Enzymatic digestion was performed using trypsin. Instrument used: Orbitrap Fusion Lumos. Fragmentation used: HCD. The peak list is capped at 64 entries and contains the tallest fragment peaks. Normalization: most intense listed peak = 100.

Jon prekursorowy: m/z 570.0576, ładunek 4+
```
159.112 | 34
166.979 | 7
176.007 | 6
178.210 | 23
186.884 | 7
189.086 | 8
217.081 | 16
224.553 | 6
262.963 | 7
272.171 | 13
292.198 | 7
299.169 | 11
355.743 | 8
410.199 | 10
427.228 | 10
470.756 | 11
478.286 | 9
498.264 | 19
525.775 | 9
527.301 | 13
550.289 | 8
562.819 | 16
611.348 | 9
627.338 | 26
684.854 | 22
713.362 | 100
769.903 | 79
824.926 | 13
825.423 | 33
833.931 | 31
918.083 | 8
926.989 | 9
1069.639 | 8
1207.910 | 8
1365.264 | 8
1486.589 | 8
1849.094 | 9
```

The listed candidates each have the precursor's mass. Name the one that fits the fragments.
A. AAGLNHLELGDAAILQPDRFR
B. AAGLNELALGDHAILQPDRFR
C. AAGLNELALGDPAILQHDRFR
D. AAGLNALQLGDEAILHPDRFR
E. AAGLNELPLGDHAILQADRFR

D = AAGLNALQLGDEAILHPDRFR. Totals of matched b and y ions: 2 for A, 2 for B, 2 for C, 12 for D and 2 for E.

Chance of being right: 0.99
Interpreted peaks: 713.362 y12^2; 769.903 y13^2; 825.423 y14-NH3^2; 833.931 y14^2; 627.338 y10^2; 684.854 y11^2; 498.264 b6; 562.819 y9^2; 527.301 y8^2; 824.926 y14-H2O^2; 299.169 internal LNA; 470.756 y7^2; 410.199 b5-NH3; 427.228 b5; 478.286 y3; 611.348 b7